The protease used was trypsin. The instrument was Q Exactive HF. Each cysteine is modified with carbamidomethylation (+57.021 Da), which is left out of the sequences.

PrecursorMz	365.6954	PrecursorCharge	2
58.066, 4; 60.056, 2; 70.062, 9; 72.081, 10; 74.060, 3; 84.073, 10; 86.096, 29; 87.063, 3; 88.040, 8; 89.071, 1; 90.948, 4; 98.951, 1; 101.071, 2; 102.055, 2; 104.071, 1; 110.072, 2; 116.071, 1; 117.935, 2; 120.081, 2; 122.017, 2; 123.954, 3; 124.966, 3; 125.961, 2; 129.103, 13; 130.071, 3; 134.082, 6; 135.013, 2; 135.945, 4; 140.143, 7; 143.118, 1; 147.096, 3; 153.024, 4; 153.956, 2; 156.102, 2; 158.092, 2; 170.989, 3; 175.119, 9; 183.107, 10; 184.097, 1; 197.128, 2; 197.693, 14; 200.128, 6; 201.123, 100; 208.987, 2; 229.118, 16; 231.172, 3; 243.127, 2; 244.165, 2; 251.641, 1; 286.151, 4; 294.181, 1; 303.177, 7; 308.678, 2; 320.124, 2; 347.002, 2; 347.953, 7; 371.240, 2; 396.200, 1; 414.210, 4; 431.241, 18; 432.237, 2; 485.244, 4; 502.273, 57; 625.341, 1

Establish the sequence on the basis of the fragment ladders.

The 2+ precursor at m/z 365.6954 corresponds to a neutral mass of 729.376 Da.

y ladder, read from the C-terminal end, beginning with water plus a proton (19.018):
y1 175.119: +156.101 = R
y? 303.177: +128.058 = a gap that could be Q, or A + G
y? 431.241: +128.064 = Q
y? 502.273: +71.032 = A
Last y ion to whole peptide (MH+): 228.11 = a gap that could be D + L/I, or E + V, or M + P

For the b series, read from the N-terminus and start from a proton (1.007):
b2 229.118: +228.111 = a gap that could be D + L/I, or E + V, or M + P
b? 485.244: +256.126 = a mass that would fit Q + Q
From: last b ion; to: whole peptide (MH+ - H2O); difference: 227.13 = a gap that could be A + R, or L/I + N, or Q + V

b 485.244 plus y 303.177 differs from the neutral mass plus two protons by 57.03 = G
b 485.244 plus y 175.119 differs from the neutral mass plus two protons by 71.03 = A

Combined: <gap 228.111>AQGAR. These steps give only the mass of each gap.

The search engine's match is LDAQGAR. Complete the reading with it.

228.111 Da is LD, whose residues add up to 228.111.
The peptide's calculated mass is 729.377 Da.

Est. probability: 90%
Peak assignments:
86.096 → L/I immonium
88.040 → D immonium
101.071 → Q immonium
158.092 → y1-NH3
175.119 → y1
201.123 → a2
229.118 → b2
243.127 → y5-NH3^2
251.641 → y5^2
286.151 → y3-NH3
303.177 → y3
414.210 → y4-NH3
431.241 → y4
485.244 → b5
502.273 → y5